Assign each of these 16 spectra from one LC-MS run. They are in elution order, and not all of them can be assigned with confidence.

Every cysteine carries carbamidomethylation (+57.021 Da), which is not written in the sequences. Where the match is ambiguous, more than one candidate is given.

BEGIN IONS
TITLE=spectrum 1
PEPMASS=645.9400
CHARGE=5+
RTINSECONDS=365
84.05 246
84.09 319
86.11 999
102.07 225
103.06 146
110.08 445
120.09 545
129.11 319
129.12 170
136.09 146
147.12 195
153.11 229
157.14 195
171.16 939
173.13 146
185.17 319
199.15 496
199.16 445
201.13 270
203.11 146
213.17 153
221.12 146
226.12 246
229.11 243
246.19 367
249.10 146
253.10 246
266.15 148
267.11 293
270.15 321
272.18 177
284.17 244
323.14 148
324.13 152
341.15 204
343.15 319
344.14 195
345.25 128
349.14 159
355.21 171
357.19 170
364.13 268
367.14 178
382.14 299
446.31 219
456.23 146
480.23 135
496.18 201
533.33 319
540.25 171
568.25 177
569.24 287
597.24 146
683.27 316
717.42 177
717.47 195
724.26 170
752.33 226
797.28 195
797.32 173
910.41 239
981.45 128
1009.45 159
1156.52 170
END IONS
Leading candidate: VVVISVDEHDNIFVDDKPMNLEALSTVVK 60%
Fragment matches:
199.15: b2
345.25: y3
533.33: y5

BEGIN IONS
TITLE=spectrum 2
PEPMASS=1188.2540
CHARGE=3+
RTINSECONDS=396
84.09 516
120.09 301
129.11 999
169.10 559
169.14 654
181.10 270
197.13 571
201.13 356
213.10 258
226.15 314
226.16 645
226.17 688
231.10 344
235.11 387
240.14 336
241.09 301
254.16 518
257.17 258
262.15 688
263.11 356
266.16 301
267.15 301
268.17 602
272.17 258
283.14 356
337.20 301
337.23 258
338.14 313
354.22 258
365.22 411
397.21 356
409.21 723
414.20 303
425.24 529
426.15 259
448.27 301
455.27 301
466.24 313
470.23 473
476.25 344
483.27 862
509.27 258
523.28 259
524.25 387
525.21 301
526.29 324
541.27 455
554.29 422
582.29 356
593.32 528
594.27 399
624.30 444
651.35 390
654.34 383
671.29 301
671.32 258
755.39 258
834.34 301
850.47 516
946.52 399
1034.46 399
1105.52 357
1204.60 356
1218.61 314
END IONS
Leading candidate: EEPKQEPAPVVEEKPAVESGTIIASIYFDFDK 60%
Fragment matches:
241.09: b2-H2O
338.14: b3-H2O
409.21: y3
1105.52: y9
1204.60: b11
1218.61: y10

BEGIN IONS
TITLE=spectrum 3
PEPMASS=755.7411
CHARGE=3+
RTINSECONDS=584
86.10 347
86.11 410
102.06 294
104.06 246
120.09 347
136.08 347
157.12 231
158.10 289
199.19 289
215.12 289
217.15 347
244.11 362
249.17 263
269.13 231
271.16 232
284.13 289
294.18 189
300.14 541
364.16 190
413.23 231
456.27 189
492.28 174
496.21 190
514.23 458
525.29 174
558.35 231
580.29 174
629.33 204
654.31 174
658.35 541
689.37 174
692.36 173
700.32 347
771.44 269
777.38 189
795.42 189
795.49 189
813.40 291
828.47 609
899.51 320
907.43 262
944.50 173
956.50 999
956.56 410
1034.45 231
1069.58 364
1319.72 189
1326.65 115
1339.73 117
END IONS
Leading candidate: no reliable match

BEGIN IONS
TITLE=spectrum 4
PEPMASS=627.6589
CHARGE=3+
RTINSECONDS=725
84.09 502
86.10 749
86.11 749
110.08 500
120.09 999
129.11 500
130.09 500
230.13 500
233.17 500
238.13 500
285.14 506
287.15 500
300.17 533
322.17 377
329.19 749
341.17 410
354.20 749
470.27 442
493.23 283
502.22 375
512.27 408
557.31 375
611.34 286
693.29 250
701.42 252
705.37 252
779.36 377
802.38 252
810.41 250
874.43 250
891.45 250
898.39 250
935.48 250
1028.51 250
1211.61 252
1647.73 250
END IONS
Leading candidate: no confident match

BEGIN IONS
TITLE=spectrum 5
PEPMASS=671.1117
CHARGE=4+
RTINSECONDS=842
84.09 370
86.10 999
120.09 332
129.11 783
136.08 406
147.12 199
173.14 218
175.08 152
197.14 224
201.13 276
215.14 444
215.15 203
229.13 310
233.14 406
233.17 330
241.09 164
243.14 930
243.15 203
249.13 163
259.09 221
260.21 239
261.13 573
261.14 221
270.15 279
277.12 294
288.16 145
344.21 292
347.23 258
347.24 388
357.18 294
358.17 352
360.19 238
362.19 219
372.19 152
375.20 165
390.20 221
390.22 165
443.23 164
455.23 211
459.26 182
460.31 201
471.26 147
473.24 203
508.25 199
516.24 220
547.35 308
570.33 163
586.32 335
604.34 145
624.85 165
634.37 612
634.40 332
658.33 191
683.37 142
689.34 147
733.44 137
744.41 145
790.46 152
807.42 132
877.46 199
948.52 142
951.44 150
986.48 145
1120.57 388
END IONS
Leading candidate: IEFLTPYVVEEIKGDASGVSSLSIK 90%
Monoisotopic mass: 2680.4211 Da
Mass error: -1.3 ppm
Bonds covered: 11 of 24
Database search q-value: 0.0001
Source protein: Thioredoxin reductase (trxB, P56431)
Order taken from the database: I1-F3, L4-T5, P6-I12, G14-D15, A16-S17, S23-K25
Fragment matches:
215.14: a2
347.23: y3
360.19: internal PYV
372.19: b3-H2O
390.20: b3
460.31: y4
547.35: y5
586.32: b5-H2O
604.34: b5
624.85: y13^2+
634.37: y6
683.37: b6-H2O
733.44: y7
790.46: y8
948.52: y10
1120.57: y12

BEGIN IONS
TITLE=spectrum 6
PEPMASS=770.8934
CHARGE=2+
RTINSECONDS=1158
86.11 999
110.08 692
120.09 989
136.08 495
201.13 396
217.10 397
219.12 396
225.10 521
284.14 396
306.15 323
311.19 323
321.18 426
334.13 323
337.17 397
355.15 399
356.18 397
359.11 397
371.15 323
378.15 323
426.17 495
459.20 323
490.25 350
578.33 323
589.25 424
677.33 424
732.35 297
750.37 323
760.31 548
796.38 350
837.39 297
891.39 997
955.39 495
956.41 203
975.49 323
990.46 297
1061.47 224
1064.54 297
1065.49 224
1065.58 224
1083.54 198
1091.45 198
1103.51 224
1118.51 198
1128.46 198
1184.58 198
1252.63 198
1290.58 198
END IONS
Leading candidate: none found

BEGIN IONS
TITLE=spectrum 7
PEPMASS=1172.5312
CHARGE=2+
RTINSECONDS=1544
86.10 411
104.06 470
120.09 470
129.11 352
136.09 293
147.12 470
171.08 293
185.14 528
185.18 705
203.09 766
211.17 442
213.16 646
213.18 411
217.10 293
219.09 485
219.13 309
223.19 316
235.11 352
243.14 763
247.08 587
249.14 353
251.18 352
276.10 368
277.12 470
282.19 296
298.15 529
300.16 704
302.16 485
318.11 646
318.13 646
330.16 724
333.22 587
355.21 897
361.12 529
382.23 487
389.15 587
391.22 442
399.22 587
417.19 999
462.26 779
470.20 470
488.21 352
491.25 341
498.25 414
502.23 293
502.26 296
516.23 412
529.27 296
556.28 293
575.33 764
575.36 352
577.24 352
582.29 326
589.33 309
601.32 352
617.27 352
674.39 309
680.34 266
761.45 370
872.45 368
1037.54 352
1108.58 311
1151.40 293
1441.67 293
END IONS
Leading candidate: VLADMAMNDM[Oxidation]QAFESVLESVK 50%; alternatively VLADMAM[Oxidation]NDMQAFESVLESVK 35%
The peaks do not settle the modification site.
Source protein: Large ribosomal subunit protein bL20 (rplT, A0A0L0Q7E5)
Fragment matches, assuming the first:
399.22: b4
462.26: y4
575.33: y5
761.45: y7
1037.54: y9
1108.58: y10

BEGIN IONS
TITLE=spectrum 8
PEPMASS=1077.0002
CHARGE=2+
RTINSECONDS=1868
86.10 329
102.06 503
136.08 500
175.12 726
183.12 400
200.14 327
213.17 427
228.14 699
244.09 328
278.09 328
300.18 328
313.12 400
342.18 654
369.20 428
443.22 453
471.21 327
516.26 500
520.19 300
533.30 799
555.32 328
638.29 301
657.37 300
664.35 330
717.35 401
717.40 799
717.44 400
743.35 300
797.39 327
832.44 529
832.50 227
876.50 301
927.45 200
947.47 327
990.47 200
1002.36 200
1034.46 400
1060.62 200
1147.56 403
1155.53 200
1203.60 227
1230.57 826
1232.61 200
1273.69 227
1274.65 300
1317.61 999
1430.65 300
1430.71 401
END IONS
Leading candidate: INNESTLSM[Oxidation]SIDDAINLMR 90%
Monoisotopic mass: 2152.0140 Da
Mass error: -13.1 ppm
Bonds covered: 6 of 18
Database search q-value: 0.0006
Order taken from the database: I1-E4, S5-M9, S10-I11, A14-M18
Fragment matches:
175.12: y1
200.14: a2
443.22: a4
471.21: b4
516.26: y4-NH3
717.40: y6
832.44: y7
947.47: y8
1147.56: y10
1430.71: y13-CH4SO

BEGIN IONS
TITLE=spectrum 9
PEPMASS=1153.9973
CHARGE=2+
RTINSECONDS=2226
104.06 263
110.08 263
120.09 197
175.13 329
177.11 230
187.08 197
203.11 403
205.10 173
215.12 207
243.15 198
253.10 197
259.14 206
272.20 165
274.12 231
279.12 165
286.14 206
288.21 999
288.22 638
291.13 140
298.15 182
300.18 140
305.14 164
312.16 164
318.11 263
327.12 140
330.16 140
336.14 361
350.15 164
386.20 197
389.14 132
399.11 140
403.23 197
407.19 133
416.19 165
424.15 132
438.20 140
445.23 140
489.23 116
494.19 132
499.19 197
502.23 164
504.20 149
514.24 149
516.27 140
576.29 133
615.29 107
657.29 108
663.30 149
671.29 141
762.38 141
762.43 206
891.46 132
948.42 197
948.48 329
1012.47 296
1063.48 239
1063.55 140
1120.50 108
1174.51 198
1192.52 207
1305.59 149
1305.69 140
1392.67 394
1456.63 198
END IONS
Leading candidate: GFMADVTESLEDGEYLM[Oxidation]DIR 90%
Monoisotopic mass: 2306.0083 Da
Mass error: -12.2 ppm
Bonds covered: 4 of 19
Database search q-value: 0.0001
Order taken from the database: G1-F2, A4-D12, G13-M17, D18-R20
Fragment matches:
187.08: b2-H2O
205.10: b2
336.14: b3
386.20: y3-NH3
403.23: y3
891.46: y7-CH4SO
1012.47: y8
1392.67: y12-CH4SO

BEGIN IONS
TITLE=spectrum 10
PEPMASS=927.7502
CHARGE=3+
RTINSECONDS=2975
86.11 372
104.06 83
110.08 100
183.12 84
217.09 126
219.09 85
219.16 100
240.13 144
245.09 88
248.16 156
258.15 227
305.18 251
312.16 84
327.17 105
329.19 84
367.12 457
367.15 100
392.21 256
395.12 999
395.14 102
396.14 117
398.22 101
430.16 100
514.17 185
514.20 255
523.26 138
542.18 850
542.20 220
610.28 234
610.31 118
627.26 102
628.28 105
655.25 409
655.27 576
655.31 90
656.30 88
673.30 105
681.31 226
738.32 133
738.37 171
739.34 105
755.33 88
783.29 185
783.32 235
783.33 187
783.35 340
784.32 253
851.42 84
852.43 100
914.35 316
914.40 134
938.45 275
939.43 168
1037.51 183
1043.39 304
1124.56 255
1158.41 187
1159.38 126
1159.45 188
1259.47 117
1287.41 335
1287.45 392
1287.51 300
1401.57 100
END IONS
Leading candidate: LNEEKAYSFM[Oxidation]QHAFSGGEISFSGTK 30%
Fragment matches:
248.16: y2
305.18: y3
329.19: a3
392.21: y4
783.35: b13^2+
851.42: y8-NH3

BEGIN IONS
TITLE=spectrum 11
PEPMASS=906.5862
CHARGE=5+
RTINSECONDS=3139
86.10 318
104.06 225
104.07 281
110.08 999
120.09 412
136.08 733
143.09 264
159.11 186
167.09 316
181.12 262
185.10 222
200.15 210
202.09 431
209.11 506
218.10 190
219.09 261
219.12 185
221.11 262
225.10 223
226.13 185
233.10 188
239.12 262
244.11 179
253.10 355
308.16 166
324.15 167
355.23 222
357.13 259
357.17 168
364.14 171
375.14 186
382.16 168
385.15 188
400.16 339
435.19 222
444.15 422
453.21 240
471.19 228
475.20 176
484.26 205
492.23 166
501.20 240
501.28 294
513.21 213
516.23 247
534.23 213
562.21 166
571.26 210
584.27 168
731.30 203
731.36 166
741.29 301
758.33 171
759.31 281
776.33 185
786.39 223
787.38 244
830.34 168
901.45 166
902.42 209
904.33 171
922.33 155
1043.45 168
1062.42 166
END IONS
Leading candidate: EMNSSNLYMSMSSWCYTHSLDGAGLFLFDHAAEEYEHAK 60%
Fragment matches:
357.13: b3-H2O
444.15: b4-H2O
453.21: y7^2+
484.26: y4
758.33: b7-H2O
776.33: b7
901.45: y15-H2O^2+

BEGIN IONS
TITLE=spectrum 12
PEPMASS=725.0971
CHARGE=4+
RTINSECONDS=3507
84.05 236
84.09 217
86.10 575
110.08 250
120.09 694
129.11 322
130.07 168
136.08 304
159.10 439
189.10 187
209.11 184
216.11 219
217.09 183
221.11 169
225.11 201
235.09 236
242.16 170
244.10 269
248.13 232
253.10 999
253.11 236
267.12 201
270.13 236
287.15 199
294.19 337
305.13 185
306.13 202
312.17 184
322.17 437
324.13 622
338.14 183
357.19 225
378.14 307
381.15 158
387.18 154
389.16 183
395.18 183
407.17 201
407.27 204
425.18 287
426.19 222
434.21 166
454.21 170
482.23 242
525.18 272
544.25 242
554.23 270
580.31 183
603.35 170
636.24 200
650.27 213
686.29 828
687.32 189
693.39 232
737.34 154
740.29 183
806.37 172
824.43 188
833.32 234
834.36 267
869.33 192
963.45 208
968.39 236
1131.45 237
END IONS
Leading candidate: no reliable match

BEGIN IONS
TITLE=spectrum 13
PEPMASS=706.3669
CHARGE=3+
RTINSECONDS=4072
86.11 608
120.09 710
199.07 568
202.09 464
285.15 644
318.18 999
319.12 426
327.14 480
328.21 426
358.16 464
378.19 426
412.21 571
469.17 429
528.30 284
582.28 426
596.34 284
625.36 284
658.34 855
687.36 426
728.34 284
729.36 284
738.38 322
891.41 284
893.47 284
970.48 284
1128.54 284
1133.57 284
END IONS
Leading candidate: no reliable match

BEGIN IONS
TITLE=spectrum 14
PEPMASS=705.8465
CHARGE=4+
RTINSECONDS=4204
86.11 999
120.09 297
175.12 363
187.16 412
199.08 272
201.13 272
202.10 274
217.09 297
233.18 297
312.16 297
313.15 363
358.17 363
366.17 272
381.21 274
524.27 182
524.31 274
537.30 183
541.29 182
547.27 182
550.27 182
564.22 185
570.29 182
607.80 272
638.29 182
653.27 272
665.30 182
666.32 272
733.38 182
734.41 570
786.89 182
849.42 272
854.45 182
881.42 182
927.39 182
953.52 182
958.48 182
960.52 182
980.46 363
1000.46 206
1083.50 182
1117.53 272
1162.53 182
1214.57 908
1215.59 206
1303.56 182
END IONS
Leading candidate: LDESFDLVITDINMPHMDGLEFLR 50%
Fragment matches:
201.13: a2
550.27: y9-H2O^2+
607.80: y10^2+
734.41: y6
786.89: y13^2+
1117.53: y9

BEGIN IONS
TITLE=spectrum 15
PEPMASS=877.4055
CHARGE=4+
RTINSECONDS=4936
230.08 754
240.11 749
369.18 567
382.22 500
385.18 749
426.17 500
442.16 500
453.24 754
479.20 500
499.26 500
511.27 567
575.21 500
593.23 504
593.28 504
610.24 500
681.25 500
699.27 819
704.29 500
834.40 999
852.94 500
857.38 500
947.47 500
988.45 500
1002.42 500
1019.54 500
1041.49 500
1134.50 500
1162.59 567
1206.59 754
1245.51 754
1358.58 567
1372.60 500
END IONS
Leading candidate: DNETFHLMEQLATQGAEANISMQLIQMEGEK 60%
Fragment matches:
442.16: b4-H2O
499.26: internal TFHL
704.29: y6-NH3
834.40: y7
857.38: b7
947.47: y8
1206.59: y10
1245.51: b10
1358.58: b11

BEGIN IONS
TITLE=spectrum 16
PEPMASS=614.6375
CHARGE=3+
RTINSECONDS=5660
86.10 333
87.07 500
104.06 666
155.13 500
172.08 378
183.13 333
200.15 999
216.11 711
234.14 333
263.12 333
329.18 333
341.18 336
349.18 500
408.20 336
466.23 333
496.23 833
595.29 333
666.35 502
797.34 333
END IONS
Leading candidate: NLTNLMLNMMAVFDSK 90%
Monoisotopic mass: 1840.8885 Da
Mass error: +1.2 ppm
Bonds covered: 4 of 15
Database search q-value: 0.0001
Order taken from the database: N1-T3, N4-M10, A11-V12, F13-D14, S15-K16
Fragment matches:
234.14: y2
329.18: b3
496.23: y4
666.35: y6

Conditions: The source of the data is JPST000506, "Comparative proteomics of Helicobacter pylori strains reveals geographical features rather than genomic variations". Experimental condition: organism: Helicobacter pylori. For digestion, trypsin was used.